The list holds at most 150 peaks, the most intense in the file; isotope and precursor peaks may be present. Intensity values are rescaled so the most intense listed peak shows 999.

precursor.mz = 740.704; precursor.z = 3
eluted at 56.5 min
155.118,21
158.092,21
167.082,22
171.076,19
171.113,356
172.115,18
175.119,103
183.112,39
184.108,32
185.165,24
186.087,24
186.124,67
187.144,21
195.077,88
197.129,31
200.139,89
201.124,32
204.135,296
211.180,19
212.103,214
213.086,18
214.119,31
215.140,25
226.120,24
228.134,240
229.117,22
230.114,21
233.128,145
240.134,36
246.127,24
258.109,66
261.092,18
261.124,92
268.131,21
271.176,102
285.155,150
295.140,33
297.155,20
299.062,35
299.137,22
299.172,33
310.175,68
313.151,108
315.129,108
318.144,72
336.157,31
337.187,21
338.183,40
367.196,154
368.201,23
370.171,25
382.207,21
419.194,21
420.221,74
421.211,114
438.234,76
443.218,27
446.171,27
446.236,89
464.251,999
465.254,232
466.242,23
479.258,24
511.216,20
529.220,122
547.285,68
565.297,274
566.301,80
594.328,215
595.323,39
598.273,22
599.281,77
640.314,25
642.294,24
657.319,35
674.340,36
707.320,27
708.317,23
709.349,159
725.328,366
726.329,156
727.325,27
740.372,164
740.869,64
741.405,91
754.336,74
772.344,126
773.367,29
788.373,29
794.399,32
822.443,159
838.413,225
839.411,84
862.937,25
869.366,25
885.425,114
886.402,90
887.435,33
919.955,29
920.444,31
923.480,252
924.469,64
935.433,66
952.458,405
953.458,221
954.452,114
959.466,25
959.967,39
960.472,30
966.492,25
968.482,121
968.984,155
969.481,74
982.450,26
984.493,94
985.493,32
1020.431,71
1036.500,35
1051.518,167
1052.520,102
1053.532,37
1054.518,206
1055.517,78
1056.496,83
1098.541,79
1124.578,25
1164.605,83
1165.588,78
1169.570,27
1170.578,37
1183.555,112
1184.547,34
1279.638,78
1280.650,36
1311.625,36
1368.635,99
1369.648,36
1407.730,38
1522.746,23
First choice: GLNPNTTDKDLVNLC(cam)TPYGK (confidence 99%)
Modified residues: carbamidomethylation on C15; Elemental formula: C95H154N26O33S; Bond coverage: 16 of 19; Organism: Dreissena polymorpha; Neutral mass: 2219.090 Da
Ions assigned: b2 171.113; b2 M+1 172.115; int(NP-28) 184.108; y2-18 186.124; int(LN-28) 200.139; int(DL-28) 201.124; y2 204.135; int(NP) 212.103; int(VN) 214.119; int(LN) 228.134; int(DL) 229.117; int(PY-28) 233.128; int(PY) 261.124; b3-17 268.131; b3 285.155; int(PNT-18) 295.140; int(PNT) 313.151; int(PYG) 318.144; y3 367.196; y3 M+1 368.201; b4 382.207; int(TPYG) 419.194; y4 464.251; y4 M+1 465.254; y5-18 547.285; y5 565.297; y5 M+1 566.301; y11^2 640.314; int(PNTTDK) 657.319; y6-18 707.320; y6-18 M+1 708.317; y6 725.328; y6 M+1 726.329; y7 838.413; y7 M+1 839.411; y15^2 862.937; y16^2 919.955; y8-17 935.433; y8 952.458; y8 M+1 953.458; y17-18^2 959.466; y17-17^2 959.967; y17-17^2 M+1 960.472; y17^2 968.482; y17^2 M+1 968.984; y17^2 M+2 969.481; y9 1051.518; y9 M+1 1052.520; y9 M+2 1053.532; b10 1056.496; y10 1164.605; b11 1169.570; b11 M+1 1170.578; y11 1279.638; y11 M+1 1280.650; y12 1407.730; y13 1522.746

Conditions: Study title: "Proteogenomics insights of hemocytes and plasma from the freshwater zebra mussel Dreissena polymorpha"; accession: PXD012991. Sample: Dreissena polymorpha. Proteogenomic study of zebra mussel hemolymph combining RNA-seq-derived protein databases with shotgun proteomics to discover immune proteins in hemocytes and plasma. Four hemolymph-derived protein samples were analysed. Digestion enzyme: trypsin. Measurements were performed with Q Exactive as the instrument.